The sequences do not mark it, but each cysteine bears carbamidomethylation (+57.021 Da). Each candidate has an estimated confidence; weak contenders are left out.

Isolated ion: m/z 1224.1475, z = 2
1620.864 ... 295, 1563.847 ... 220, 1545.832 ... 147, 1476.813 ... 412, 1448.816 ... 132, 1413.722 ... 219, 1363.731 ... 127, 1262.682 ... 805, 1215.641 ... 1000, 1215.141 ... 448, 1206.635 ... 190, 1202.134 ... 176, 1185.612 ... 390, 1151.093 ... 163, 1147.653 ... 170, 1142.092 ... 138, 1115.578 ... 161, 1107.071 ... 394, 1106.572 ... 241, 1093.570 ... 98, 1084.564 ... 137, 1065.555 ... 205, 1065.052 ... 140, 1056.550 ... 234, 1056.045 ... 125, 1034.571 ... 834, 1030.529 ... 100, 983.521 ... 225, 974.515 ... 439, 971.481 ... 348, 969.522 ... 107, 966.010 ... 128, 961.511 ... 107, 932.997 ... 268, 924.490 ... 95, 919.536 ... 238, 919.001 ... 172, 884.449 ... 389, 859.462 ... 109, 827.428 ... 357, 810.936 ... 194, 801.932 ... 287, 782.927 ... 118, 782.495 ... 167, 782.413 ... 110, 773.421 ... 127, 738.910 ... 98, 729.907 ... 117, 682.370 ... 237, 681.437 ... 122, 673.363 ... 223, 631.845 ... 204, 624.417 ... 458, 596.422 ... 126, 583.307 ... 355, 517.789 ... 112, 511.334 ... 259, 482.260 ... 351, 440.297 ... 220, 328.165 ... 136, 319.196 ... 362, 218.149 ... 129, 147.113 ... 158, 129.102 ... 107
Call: RALVAIGTHDLDTLSGPFTYTAK
Assignment confidence: very strong, 99%
Competing matches: none in contention
PTMs: none; Molecular formula: C110H175N29O34; Cleavages seen: 18 of 22
Matched peaks:
y1-H2O+ 129.10
y1+ 147.11
y2+ 218.15
y3+ 319.20
b4+ 440.30
y4+ 482.26
b5+ 511.33
y5+ 583.31
a6+ 596.42
b6+ 624.42
b12++ 631.85
b13-H2O++ 673.36
b7+ 681.44
b13++ 682.37
b14-H2O++ 729.91
b14++ 738.91
b15-H2O++ 773.42
b16-H2O++ 801.93
b16++ 810.94
y7+ 827.43
b17++ 859.46
y8+ 884.45
b9+ 919.54
b18-NH3++ 924.49
b18++ 933.00
y9+ 971.48
b19-H2O++ 974.52
b19++ 983.52
b10+ 1034.57
b20-H2O++ 1056.05
b20-H2O++ iso1 1056.55
b20++ 1065.05
b20++ iso1 1065.56
y10+ 1084.56
b21-H2O++ 1106.57
b21-NH3++ 1107.07
b21++ 1115.58
b22-H2O++ 1142.09
b11+ 1147.65
b22++ 1151.09
y11+ 1185.61
parent-H2O++ 1215.14
parent-NH3++ 1215.64
b12+ 1262.68
b13+ 1363.73
y13+ 1413.72
a14+ 1448.82
b14+ 1476.81
b15-H2O+ 1545.83
b15+ 1563.85
b16+ 1620.86

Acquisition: The specimen is from Homo sapiens. Conditions of this sample: strain: HEK293; material: cells; extract: total proteome; method: SILAC labelling; fraction: 02. Protease used: trypsin. Fragmented by HCD.